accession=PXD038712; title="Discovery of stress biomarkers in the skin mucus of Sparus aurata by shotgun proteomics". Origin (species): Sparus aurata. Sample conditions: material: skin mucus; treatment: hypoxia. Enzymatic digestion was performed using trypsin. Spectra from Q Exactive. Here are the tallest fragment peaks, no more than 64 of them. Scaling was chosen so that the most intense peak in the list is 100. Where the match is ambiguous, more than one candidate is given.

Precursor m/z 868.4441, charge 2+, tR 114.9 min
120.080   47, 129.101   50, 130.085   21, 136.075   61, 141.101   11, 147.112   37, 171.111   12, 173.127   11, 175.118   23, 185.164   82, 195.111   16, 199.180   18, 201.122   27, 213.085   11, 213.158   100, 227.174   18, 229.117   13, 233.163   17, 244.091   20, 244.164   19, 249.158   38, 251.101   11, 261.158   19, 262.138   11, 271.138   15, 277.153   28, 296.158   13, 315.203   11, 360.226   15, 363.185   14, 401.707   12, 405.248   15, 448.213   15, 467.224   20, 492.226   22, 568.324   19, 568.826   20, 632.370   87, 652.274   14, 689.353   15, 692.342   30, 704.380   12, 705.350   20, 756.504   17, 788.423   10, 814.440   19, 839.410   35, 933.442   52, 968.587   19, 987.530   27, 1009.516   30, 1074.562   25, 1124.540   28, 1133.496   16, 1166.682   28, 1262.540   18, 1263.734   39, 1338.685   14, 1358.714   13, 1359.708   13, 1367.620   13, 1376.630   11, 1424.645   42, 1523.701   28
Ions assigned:
Imm-F	120.080
y1-H2O	129.101
y1-NH3	130.085
y1	147.112
a2	185.164
b2	213.158
y2	262.138
int. VGN	271.138
y3	363.185
y4	492.226
y6	692.342
y7	839.410
y9	1009.516
y10	1124.540
y12	1367.620
y13	1424.645
y14	1523.701
Plausible peptides:
1. IVVGNEDGLFSIETDK 0.99
Precursor mass error: +3.5 ppm | Matched intensity: 38% | Cleavages seen: 11 of 15 | Neutral mass: 1734.874 Da | Order not fixed by the main ion series: I1-V2, N5-E6, G8-L9, S11-I12
Probable co-eluting peptide: LYVGNLSPSVTVEDLK [z=2] - b2 277.153, y6 704.380, y9 987.530, y10 1074.562, y13 1358.714, b13 1359.708